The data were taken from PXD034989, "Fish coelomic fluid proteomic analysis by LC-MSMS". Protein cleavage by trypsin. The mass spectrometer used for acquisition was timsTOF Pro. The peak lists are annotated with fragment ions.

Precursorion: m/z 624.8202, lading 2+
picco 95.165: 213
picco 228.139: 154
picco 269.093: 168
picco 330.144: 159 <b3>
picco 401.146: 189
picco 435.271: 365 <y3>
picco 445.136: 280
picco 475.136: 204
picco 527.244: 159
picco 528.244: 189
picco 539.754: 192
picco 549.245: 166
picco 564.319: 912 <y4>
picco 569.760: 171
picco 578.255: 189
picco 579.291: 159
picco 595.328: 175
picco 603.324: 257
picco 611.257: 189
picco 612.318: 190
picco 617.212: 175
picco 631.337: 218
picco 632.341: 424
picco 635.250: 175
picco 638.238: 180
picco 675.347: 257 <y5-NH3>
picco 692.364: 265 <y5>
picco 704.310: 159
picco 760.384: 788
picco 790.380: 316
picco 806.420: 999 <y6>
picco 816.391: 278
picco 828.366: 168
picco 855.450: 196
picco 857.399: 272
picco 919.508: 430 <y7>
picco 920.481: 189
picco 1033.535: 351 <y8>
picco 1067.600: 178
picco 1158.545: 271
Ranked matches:
1. TNNLNQELFR, probability 99%
Chemical formula: C53H85N17O18 | Calculated mass: 1247.6258 Da | Error: -0.0 ppm | Matched intensity: 34%